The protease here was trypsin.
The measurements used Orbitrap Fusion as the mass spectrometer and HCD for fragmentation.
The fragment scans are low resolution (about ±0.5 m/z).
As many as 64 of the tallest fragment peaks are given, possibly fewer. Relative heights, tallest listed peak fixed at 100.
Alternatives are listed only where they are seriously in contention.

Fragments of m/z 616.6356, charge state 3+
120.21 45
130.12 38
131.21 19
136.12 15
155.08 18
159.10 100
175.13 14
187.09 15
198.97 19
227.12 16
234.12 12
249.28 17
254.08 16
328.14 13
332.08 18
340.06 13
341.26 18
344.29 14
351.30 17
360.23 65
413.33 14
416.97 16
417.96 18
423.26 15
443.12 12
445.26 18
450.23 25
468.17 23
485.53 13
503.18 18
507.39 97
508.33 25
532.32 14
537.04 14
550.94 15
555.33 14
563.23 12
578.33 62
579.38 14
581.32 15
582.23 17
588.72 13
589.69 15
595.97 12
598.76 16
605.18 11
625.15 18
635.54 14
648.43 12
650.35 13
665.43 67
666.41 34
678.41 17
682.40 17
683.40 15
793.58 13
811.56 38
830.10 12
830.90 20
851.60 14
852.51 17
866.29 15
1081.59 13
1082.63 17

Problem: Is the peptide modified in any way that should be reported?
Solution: No, none.

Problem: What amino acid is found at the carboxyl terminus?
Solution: R, arginine.

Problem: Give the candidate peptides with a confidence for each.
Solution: DAPGLTVIDDWSAFGQR
Match confidence: secure

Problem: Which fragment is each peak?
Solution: 175.13 (y1 +R), 360.23 (y3 +GQ), 507.39 (y4 +F), 578.33 (y5 +A), 665.43 (y6 +S), 851.60 (y7 +W), 1081.59 (y9 +DD), 187.09 (b2 +DA), 341.26 (b4 +PG), 555.33 (b6 +LT), 648.43 (y6-NH3), 120.21 (F immonium), 159.10 (W immonium), 508.33 (y4 13C), 579.38 (y5 13C), 666.41 (y6 13C)

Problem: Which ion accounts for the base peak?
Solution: m/z 159.10 is assigned as W immonium, that is, the immonium ion of tryptophan.